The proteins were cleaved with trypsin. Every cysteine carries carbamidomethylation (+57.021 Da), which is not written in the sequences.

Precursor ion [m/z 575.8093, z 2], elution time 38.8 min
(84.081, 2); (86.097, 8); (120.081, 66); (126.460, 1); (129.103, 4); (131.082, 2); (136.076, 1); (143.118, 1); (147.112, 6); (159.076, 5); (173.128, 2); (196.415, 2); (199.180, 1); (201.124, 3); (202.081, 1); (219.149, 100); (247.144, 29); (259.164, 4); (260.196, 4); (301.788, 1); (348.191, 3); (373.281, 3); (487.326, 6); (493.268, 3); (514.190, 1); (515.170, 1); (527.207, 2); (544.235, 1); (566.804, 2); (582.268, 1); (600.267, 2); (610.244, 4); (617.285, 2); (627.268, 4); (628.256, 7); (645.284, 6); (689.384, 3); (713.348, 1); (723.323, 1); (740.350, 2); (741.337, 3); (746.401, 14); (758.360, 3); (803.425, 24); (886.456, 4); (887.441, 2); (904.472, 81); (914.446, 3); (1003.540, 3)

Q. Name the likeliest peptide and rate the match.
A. FVTGGSDNLLK [secure, 99%]

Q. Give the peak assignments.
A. 84.081: immonium K-NH3, 86.097: immonium L/I, 120.081: immonium F, 129.103: y_1-H2O, 131.082: int. TG-CO, 147.112: y_1, 159.076: int. TG, 173.128: int. VT-CO, 201.124: int. VT, 202.081: int. GGS, 219.149: a_2, 247.144: b_2, 260.196: y_2, 348.191: b_3, 373.281: y_3, 487.326: y_4, 493.268: y_10-H2O++, 566.804: p-H2O++, 689.384: y_6, 746.401: y_7, 803.425: y_8, 886.456: y_9-H2O, 887.441: y_9-NH3, 904.472: y_9, 1003.540: y_10

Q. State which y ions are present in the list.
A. y1, y2, y3, y4, y6, y7, y8, y9 and y10.

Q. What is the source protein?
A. Protein transport protein SEC13 (SMACR_00646, A0A8S8ZSZ9), residues 181 to 191.